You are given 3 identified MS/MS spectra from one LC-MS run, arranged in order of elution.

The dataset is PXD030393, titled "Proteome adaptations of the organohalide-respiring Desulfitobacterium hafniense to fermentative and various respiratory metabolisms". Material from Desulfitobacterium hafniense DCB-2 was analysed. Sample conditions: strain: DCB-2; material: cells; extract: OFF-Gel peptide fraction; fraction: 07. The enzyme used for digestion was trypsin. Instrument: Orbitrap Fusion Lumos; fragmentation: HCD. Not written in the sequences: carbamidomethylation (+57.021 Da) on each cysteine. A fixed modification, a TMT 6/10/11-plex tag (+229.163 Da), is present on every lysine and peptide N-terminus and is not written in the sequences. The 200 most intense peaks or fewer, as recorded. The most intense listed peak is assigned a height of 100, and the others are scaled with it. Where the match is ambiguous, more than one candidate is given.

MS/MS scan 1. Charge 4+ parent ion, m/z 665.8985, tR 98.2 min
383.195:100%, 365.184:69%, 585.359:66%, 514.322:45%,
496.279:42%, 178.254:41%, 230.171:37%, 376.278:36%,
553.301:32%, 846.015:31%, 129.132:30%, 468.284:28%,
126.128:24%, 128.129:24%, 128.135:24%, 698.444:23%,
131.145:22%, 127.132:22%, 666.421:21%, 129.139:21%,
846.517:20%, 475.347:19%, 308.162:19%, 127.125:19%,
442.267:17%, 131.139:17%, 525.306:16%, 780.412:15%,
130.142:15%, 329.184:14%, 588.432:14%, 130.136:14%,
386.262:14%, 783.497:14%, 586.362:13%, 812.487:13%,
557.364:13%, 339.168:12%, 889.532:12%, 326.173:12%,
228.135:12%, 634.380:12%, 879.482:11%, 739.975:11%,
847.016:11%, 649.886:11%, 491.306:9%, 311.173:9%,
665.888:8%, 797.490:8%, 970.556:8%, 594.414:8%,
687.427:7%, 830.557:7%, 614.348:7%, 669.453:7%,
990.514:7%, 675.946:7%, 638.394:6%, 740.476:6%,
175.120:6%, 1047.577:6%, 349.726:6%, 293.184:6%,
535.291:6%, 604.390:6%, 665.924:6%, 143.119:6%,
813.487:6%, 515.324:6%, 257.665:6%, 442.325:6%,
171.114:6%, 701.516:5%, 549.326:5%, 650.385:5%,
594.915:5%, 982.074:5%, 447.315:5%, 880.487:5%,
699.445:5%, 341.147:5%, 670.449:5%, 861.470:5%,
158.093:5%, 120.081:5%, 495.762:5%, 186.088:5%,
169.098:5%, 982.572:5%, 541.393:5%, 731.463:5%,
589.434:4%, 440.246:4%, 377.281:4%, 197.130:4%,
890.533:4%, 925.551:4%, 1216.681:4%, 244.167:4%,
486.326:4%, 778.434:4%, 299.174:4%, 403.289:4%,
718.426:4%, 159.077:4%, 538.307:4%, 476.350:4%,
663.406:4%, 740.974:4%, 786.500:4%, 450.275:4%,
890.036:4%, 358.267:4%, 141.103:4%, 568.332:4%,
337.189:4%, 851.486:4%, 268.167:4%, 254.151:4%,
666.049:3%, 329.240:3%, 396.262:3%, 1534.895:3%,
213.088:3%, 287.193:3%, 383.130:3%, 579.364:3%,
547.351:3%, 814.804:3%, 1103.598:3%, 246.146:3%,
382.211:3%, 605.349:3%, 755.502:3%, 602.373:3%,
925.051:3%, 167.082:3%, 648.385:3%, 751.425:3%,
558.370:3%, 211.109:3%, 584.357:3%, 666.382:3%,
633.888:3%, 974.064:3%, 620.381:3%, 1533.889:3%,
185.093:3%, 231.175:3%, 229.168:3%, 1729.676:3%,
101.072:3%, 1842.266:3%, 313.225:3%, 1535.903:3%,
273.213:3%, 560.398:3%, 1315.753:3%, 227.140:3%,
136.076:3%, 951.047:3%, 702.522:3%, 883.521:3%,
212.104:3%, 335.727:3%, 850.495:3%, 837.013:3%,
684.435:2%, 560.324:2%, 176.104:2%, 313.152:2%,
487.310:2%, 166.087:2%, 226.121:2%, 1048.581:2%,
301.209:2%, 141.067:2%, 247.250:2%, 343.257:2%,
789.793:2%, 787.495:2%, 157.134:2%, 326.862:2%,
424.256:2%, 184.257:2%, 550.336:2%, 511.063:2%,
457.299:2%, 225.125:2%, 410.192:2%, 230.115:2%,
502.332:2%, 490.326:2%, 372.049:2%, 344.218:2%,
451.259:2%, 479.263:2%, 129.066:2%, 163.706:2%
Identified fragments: 101.072 [Imm-Q]; 126.128 [reporter]; 127.125 [reporter]; 127.132 [reporter]; 128.129 [reporter]; 128.135 [reporter]; 129.132 [reporter]; 129.139 [reporter]; 130.136 [reporter]; 130.142 [reporter]; 131.139 [reporter]; 131.145 [reporter]; 136.076 [Imm-Y]; 230.171 [tag ion]; 231.175 [tag ion+i]; 287.193 [b1]; 299.174 [internal VQA]; 341.147 [internal PDQ]; 358.267 [a2]; 376.278 [y1]; 377.281 [y1+i]; 386.262 [b2]; 475.347 [y2]; 476.350 [y2+i]; 486.326 [a3]; 514.322 [b3]; 515.324 [b3+i]; 557.364 [a4]; 558.370 [a4+i]; 568.332 [b4-NH3]; 585.359 [b4]; 586.362 [b4+i]; 588.432 [y3]; 589.434 [y3+i]; 594.414 [y6^2]; 594.915 [y6^2+i]; 670.449 [a5]; 675.946 [y7^2]; 698.444 [b5]; 699.445 [b5+i]; 701.516 [y4]; 702.522 [y4+i]; 731.463 [y8-NH3^2]; 739.975 [y8^2]; 740.476 [y8^2+i]; 740.974 [y8^2+2i]; 778.434 [internal QYKE]; 797.490 [y9^2]; 812.487 [b6]; 813.487 [b6+i]; 830.557 [y5]; 837.013 [y10-H2O^2]; 846.015 [y10^2]; 846.517 [y10^2+i]; 847.016 [y10^2+2i]; 861.470 [internal PDQYK]; 883.521 [b7]; 889.532 [y11^2]; 890.036 [y11^2+i]; 890.533 [y11^2+2i]; 925.051 [y12^2]; 925.551 [y12^2+i]; 970.556 [b8]; 982.074 [y13^2]; 982.572 [y13^2+i]; 990.514 [internal PDQYKE]
What it could be:
  GVQAINASPDQYKELLVK 99%

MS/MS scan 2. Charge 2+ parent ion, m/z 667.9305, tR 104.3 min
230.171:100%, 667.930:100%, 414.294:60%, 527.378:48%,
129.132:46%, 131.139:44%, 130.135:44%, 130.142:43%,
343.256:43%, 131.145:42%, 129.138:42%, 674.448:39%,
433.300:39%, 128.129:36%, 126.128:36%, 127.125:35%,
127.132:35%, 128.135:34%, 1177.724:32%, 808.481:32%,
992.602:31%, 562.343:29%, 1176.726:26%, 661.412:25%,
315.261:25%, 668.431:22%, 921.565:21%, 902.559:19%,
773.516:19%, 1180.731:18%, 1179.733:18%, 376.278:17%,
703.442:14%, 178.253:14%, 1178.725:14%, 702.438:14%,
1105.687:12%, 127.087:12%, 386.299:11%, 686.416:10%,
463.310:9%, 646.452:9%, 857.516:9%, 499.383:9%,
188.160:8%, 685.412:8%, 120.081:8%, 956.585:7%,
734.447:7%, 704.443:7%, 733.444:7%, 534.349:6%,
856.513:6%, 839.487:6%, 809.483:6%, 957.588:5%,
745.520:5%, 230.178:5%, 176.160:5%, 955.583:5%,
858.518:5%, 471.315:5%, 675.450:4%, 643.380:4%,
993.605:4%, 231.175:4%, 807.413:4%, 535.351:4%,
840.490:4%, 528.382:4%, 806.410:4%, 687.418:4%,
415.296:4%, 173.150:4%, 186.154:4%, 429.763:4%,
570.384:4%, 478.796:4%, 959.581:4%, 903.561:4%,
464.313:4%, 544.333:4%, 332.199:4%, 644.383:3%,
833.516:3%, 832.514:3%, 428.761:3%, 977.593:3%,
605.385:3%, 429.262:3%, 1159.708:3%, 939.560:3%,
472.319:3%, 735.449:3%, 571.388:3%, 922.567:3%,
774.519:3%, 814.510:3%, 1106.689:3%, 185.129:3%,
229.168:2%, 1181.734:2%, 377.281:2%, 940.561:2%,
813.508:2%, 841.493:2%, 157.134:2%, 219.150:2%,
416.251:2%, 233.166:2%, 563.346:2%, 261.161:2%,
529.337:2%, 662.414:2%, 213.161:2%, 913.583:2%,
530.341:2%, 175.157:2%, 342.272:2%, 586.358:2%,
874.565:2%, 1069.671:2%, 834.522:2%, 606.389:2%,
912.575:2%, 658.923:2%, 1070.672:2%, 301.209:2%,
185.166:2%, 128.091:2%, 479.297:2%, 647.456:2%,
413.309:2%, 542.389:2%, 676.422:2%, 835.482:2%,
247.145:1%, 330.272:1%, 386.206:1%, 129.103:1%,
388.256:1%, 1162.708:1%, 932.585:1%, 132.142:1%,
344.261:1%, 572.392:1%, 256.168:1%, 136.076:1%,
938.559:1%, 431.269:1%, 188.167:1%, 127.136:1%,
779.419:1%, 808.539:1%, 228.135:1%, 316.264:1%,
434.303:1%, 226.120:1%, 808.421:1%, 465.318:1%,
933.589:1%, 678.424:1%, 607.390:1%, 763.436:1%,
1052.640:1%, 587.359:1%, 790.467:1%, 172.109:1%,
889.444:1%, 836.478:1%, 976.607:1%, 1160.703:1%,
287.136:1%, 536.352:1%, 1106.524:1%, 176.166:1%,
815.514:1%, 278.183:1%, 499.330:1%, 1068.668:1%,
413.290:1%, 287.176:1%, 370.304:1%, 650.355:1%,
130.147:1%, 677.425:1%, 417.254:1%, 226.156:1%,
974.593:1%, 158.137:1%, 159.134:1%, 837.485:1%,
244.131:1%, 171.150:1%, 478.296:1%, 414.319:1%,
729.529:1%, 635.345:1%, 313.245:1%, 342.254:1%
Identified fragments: 120.081 [Imm-F]; 126.128 [reporter]; 127.125 [reporter]; 127.132 [reporter]; 127.136 [reporter]; 128.129 [reporter]; 128.135 [reporter]; 129.132 [reporter]; 129.138 [reporter]; 130.135 [reporter]; 130.142 [reporter]; 130.147 [reporter]; 131.139 [reporter]; 131.145 [reporter]; 132.142 [reporter+i]; 157.134 [internal AL-CO]; 185.129 [internal AL]; 219.150 [internal FV-CO]; 230.171 [tag ion]; 231.175 [tag ion+i]; 233.166 [internal LF-CO]; 247.145 [internal FV]; 261.161 [internal LF]; 315.261 [a1]; 316.264 [a1+i]; 332.199 [internal ALF]; 343.256 [b1]; 344.261 [b1+i]; 376.278 [y1]; 377.281 [y1+i]; 386.299 [a2]; 414.294 [b2]; 415.296 [b2+i]; 431.269 [internal ALFV]; 433.300 [y2]; 434.303 [y2+i]; 499.383 [a3]; 527.378 [b3]; 528.382 [b3+i]; 544.333 [y3-H2O]; 562.343 [y3]; 563.346 [y3+i]; 646.452 [a4]; 647.456 [a4+i]; 658.923 [precursor-H2O^2]; 661.412 [y4]; 662.414 [y4+i]; 667.930 [precursor^2]; 668.431 [precursor^2+i]; 674.448 [b4]; 675.450 [b4+i]; 745.520 [a5]; 773.516 [b5]; 774.519 [b5+i]; 790.467 [y5-H2O]; 808.481 [y5]; 809.483 [y5+i]; 874.565 [a6]; 902.559 [b6]; 903.561 [b6+i]; 921.565 [y6]; 922.567 [y6+i]; 959.581 [b7]; 974.593 [y7-H2O]; 992.602 [y7]; 993.605 [y7+i]
What it could be:
  LALFVEGK 99%

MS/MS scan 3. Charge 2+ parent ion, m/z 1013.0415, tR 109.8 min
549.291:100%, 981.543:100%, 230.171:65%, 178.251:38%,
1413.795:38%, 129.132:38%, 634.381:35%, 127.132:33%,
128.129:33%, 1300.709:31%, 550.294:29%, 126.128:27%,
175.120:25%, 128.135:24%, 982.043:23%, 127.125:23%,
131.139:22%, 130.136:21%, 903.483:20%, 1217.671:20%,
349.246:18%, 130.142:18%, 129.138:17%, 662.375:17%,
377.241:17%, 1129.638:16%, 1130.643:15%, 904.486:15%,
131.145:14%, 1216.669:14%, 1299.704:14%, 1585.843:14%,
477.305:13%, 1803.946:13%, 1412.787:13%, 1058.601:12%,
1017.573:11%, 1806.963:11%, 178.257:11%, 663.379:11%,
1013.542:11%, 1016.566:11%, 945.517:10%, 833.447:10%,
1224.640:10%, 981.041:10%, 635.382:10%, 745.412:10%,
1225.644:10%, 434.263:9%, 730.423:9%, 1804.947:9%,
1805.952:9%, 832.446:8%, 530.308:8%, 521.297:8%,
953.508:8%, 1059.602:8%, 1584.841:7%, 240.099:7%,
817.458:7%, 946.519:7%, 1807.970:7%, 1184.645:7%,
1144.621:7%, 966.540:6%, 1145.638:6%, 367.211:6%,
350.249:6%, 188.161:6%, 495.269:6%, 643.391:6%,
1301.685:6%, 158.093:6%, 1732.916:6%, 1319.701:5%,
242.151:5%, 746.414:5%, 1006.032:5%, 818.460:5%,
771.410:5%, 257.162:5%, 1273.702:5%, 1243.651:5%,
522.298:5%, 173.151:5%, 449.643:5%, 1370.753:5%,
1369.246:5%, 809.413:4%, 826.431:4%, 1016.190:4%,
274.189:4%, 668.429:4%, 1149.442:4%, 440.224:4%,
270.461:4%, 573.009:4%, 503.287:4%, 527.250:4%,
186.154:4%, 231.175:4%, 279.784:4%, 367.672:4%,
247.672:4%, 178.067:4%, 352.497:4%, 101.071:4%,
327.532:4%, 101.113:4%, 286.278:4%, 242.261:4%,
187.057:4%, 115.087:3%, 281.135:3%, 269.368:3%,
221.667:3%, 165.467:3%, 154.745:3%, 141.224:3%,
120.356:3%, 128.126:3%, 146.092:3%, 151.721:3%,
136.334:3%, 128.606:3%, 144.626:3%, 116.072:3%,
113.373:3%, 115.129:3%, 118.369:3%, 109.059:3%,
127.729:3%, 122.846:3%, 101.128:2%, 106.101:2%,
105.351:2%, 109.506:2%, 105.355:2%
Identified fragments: 101.071 [Imm-Q]; 126.128 [reporter]; 127.125 [reporter]; 127.132 [reporter]; 128.126 [reporter]; 128.129 [reporter]; 128.135 [reporter]; 129.132 [reporter]; 129.138 [reporter]; 130.136 [reporter]; 130.142 [reporter]; 131.139 [reporter]; 131.145 [reporter]; 158.093 [y1-NH3]; 175.120 [y1]; 230.171 [tag ion]; 231.175 [tag ion+i]; 257.162 [y2-NH3]; 274.189 [y2]; 349.246 [a1]; 350.249 [a1+i]; 377.241 [b1]; 434.263 [b2]; 521.297 [a3]; 522.298 [a3+i]; 530.308 [y4]; 549.291 [b3]; 550.294 [b3+i]; 634.381 [a4]; 635.382 [a4+i]; 643.391 [y5]; 662.375 [b4]; 663.379 [b4+i]; 730.423 [y6]; 745.412 [b5-CH4SO]; 746.414 [b5-CH4SO+i]; 809.413 [b5]; 817.458 [y7]; 818.460 [y7+i]; 832.446 [b6-CH4SO]; 903.483 [b7-CH4SO]; 904.486 [b7-CH4SO+i]; 945.517 [y8]; 946.519 [y8+i]; 981.041 [precursor-CH4SO^2]; 1016.566 [b8-CH4SO]; 1017.573 [b8-CH4SO+i]; 1058.601 [y9]; 1059.602 [y9+i]; 1129.638 [y10]; 1130.643 [y10+i]; 1144.621 [b9-CH4SO]; 1216.669 [y11]; 1217.671 [y11+i]; 1299.704 [y12-CH4SO]; 1412.787 [y13-CH4SO]; 1584.841 [y15-CH4SO]; 1585.843 [y15-CH4SO+i]
What it could be:
  FGDIM(ox)SAIQSSIQQVR 99%